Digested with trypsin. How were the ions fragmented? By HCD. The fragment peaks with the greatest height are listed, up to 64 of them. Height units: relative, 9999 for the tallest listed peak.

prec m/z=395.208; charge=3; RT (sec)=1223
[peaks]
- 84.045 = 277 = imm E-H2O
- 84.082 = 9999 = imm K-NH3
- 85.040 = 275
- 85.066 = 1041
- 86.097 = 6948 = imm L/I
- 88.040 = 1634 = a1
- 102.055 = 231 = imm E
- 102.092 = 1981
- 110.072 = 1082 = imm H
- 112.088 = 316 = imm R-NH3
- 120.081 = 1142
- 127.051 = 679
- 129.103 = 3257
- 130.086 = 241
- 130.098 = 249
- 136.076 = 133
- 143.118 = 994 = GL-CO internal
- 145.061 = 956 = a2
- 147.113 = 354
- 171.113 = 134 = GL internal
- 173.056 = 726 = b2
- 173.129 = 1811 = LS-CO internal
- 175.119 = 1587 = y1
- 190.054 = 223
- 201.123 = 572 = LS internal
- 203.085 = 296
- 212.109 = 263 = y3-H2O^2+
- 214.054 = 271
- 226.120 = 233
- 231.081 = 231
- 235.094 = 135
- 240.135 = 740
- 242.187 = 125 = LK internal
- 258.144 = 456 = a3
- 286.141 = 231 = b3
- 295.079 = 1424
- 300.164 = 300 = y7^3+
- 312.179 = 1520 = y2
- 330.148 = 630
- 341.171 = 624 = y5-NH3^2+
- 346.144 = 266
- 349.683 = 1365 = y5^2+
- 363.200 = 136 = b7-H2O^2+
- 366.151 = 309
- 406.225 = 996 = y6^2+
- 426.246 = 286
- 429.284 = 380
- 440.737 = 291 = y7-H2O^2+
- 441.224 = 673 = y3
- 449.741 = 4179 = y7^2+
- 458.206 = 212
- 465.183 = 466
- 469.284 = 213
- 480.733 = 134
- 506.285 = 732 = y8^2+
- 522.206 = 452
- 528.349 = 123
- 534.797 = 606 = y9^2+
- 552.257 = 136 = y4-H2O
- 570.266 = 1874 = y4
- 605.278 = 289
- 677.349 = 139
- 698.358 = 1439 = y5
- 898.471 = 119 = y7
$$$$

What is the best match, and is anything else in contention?
N[Deamidated]GLSLKEEHR (very strong)